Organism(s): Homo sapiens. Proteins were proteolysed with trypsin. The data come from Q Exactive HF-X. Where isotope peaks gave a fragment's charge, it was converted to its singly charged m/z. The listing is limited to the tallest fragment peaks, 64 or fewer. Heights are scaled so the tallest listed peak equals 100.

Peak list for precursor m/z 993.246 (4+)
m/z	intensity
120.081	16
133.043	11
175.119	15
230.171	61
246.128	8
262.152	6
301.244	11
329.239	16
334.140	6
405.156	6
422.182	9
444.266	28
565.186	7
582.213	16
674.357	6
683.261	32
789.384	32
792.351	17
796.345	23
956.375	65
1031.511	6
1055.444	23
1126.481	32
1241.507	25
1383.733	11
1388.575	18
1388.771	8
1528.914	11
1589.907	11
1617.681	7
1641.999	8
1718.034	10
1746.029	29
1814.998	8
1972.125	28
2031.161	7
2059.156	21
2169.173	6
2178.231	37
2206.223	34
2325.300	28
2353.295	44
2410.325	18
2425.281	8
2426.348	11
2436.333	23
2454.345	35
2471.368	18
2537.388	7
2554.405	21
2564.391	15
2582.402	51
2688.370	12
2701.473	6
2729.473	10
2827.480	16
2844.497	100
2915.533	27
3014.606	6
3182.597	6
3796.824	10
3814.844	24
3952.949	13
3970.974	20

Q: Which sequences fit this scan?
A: (+229.16)-VDTEDIEK(+229.16)K(+229.16)PESFFTQFDAVC(+57.02)LTC(+57.02)C(+57.02)SR (0.99)

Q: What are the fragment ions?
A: 120.08 is imm. F, 133.04 is imm. C(cam), 175.12 is y1, 230.17 is intact tag, 262.15 is y2, 301.24 is a1, 329.24 is b1, 334.14 is internal FDA, 405.16 is y3-NH3, 422.18 is y3, 444.27 is b2, 565.19 is y4-NH3, 582.21 is y4, 674.36 is b4, 683.26 is y5, 789.38 is b5, 796.35 is y6, 956.38 is y7, 1031.51 is b7, 1055.44 is y8, 1126.48 is y9, 1241.51 is y10, 1388.58 is y11, 1388.77 is b8, 1617.68 is y13, 1718.03 is a9, 1746.03 is b9, 1972.13 is b11, 2031.16 is a12, 2059.16 is b12, 2178.23 is a13, 2206.22 is b13, 2325.30 is a14, 2353.30 is b14, 2426.35 is a15, 2436.33 is b15-H2O, 2454.35 is b15, 2554.41 is a16, 2564.39 is b16-H2O, 2582.40 is b16, 2701.47 is a17, 2729.47 is b17, 2827.48 is b18-NH3, 2844.50 is b18, 2915.53 is b19, 3014.61 is b20

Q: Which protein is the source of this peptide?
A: SUMO-activating enzyme subunit 1 (SAE1, Q9UBE0), residues 110 to 136.

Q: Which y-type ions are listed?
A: y1, y2, y3, y4, y5, y6, y7, y8, y9, y10, y11 and y13.

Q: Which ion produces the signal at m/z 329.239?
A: m/z 329.239 is b1: the first residue (V), charge 1+.

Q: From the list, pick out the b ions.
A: b1, b2, b4, b5, b7, b8, b9, b11, b12, b13, b14, b15, b16, b17, b18, b19 and b20.